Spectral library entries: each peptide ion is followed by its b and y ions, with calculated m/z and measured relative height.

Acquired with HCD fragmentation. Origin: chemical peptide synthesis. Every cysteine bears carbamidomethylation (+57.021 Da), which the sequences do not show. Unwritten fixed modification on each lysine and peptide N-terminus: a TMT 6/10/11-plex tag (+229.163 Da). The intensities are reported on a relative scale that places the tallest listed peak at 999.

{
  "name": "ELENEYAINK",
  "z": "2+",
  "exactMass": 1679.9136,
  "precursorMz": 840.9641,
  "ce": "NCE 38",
  "msms": [[359.2128, 999, "b1"], [376.2757, 460, "y1"], [472.2969, 390, "b2"], [490.3187, 629, "y2"], [601.3395, 460, "b3"], [603.4027, 290, "y3"], [674.4398, 280, "y4"], [715.3824, 270, "b4"], [837.5032, 210, "y5"], [844.4250, 559, "b5"], [966.5458, 60, "y6"], [1007.4883, 350, "b6"], [1078.5254, 340, "b7"], [1080.5887, 100, "y7"], [1191.6095, 130, "b8"], [1209.6312, 50, "y8"], [1305.6525, 50, "b9"], [1322.7153, 60, "y9"]]
}

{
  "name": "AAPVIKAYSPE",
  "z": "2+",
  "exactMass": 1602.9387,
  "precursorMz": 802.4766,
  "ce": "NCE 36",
  "msms": [[148.0604, 20, "y1"], [245.1132, 350, "y2"], [301.2073, 909, "b1"], [332.1452, 90, "y3"], [372.2444, 999, "b2"], [469.2972, 80, "b3"], [519.8574, 539, "b6^2"], [555.3760, 699, "b7^2"], [568.3656, 300, "b4"], [636.9077, 839, "b8^2"], [680.4236, 879, "b9^2"], [681.4497, 270, "b5"], [923.5035, 150, "y6"], [1036.5876, 130, "y7"], [1038.7075, 30, "b6"], [1109.7446, 30, "b7"], [1135.6560, 40, "y8"], [1232.7089, 310, "y9"], [1303.7460, 100, "y10"]]
}

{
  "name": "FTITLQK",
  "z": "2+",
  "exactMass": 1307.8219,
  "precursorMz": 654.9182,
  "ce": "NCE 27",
  "msms": [[376.2757, 629, "y1"], [377.2386, 999, "b1"], [478.2863, 480, "b2"], [504.3343, 599, "y2"], [591.3704, 669, "b3"], [617.4184, 400, "y3"], [692.4180, 310, "b4"], [718.4661, 709, "y4"], [805.5021, 210, "b5"], [831.5501, 260, "y5"], [932.5978, 500, "y6"], [933.5607, 340, "b6"]]
}

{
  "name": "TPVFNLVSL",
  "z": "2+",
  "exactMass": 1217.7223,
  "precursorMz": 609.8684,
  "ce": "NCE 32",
  "msms": [[132.1019, 50, "y1"], [219.1339, 260, "y2"], [318.2024, 30, "y3"], [331.2179, 60, "b1"], [527.3391, 420, "b3"], [674.4075, 260, "b4"], [788.4504, 999, "b5"], [901.5345, 490, "b6"], [1000.6029, 110, "b7"]]
}

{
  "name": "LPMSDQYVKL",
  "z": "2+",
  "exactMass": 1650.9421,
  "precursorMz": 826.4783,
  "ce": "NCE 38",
  "msms": [[343.2543, 999, "b1"], [440.3070, 60, "b2"], [489.3598, 330, "y2"], [571.3475, 50, "b3"], [588.4282, 200, "y3"], [655.3548, 50, "y9^2"], [658.3796, 20, "b4"], [751.4915, 130, "y4"], [760.9310, 80, "b9^2"], [773.4065, 180, "b5"], [879.5501, 220, "y5"], [901.4651, 60, "b6"], [994.5771, 60, "y6"], [1064.5284, 100, "b7"], [1081.6091, 100, "y7"], [1163.5968, 50, "b8"], [1212.6495, 50, "y8"], [1309.7024, 410, "y9"]]
}

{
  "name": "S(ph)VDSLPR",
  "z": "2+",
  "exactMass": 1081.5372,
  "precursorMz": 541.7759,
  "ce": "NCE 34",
  "msms": [[175.1190, 150, "y1"], [272.1717, 260, "y2"], [385.2558, 70, "y3"], [397.1686, 100, "b1"], [472.2878, 999, "y4"], [496.2370, 10, "b2"], [587.3148, 80, "y5"], [611.2639, 290, "b3"], [686.3832, 110, "y6"], [698.2960, 40, "b4"], [811.3800, 20, "b5"]]
}

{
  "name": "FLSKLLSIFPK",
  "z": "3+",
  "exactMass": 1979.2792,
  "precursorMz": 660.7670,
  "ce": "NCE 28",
  "msms": [[237.1679, 30, "y2^2"], [376.2757, 110, "y1"], [377.2386, 80, "b1"], [467.8099, 90, "b4^2"], [473.3285, 719, "y2"], [524.3520, 290, "b5^2"], [577.3547, 40, "b3"], [580.8940, 999, "b6^2"], [620.3969, 460, "y3"], [624.4100, 509, "b7^2"], [680.9520, 729, "b8^2"], [733.4810, 100, "y4"], [745.9892, 110, "y9^2"], [754.4863, 849, "b9^2"], [802.5312, 100, "y10^2"], [820.5130, 290, "y5"], [933.5970, 90, "y6"]]
}

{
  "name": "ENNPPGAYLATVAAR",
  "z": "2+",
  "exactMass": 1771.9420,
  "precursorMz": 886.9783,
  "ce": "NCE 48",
  "msms": [[175.1190, 849, "y1"], [246.1561, 110, "y2"], [317.1932, 150, "y3"], [359.2128, 939, "b1"], [416.2616, 120, "y4"], [473.2557, 849, "b2"], [517.3093, 120, "y5"], [545.3062, 100, "y11^2"], [587.2986, 999, "b3"], [588.3464, 100, "y6"], [684.3514, 110, "b4"], [701.4304, 100, "y7"], [838.4257, 150, "b6"], [909.4628, 340, "b7"], [935.5309, 50, "y9"], [992.5524, 110, "y10"], [1072.5261, 110, "b8"], [1089.6051, 140, "y11"], [1186.6578, 200, "y12"]]
}

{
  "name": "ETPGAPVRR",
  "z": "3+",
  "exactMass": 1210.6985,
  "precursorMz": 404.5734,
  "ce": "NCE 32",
  "msms": [[166.1137, 20, "y2^2"], [175.1190, 579, "y1"], [264.1743, 400, "y4^2"], [299.6928, 80, "y5^2"], [331.2201, 90, "y2"], [359.2128, 200, "b1"], [376.7299, 250, "y7^2"], [427.2538, 210, "y8^2"], [430.2885, 30, "y3"], [460.2605, 659, "b2"], [519.3007, 120, "b8^2"], [557.3132, 30, "b3"], [598.3784, 50, "y5"], [614.3347, 999, "b4"], [655.3998, 60, "y6"], [685.3718, 350, "b5"], [752.4526, 80, "y7"], [881.4930, 30, "b7"]]
}